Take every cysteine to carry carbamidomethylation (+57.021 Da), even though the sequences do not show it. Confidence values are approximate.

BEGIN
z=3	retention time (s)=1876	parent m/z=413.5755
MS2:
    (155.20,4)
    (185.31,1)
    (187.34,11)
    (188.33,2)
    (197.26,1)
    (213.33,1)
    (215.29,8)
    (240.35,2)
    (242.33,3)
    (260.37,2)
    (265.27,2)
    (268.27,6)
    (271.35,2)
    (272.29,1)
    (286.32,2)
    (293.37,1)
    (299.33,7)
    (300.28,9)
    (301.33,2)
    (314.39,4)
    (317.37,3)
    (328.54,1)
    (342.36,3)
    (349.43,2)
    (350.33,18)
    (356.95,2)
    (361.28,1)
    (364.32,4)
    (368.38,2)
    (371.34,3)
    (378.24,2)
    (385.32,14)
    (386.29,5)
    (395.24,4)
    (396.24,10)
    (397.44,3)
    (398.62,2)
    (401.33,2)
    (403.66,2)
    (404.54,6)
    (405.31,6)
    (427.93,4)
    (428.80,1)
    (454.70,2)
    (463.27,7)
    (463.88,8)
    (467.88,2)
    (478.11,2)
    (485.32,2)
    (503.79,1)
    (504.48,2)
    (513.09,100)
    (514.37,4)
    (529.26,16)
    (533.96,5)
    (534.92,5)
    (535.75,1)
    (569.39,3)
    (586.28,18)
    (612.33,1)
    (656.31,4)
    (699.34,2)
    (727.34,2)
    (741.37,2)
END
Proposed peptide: TLVAIGTHDLAK
Confidence: 0.99
Lower-ranked matches: none
Modified residues: none
Molecular formula: C55H95N15O17
Precursor error: +1.3 ppm
Intensity explained: 42%
Protein match: phenylalanine--tRNA ligase (CHLRE_13g603900v5, A0A2K3D1B0)
Protein's organism: Chlamydomonas reinhardtii
Precursor neutral mass: 1237.705 Da
Ion assignments:
187.34: a2
215.29: b2
286.32: a3
371.34: y7++
385.32: b4
386.29: b4 M+1
427.93: y8++
513.09: y10++
569.39: y11++

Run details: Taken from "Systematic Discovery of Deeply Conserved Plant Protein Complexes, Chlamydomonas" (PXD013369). In terms of species, the sample is from Chlamydomonas reinhardtii. Native lysis (liquid N2 grinding, freeze-thaw, NP40 buffer, sonication) or CelLytic PN nuclear extraction; SEC (BioSep-SEC-s4000) or mixed-bed ion exchange (PolyWAX-PolyWAX-PolyCAT); trypsin digestion (SP3 or in solution); C18 desalting; 75 min topspeed CID LC-MS/MS on Orbitrap Fusion or Fusion Lumos. Experimental condition: run type: fraction series; material: whole cells; fraction: 50. Proteins were proteolysed with trypsin. Fragmentation method: CID. Fragment m/z values are accurate only to about 0.5.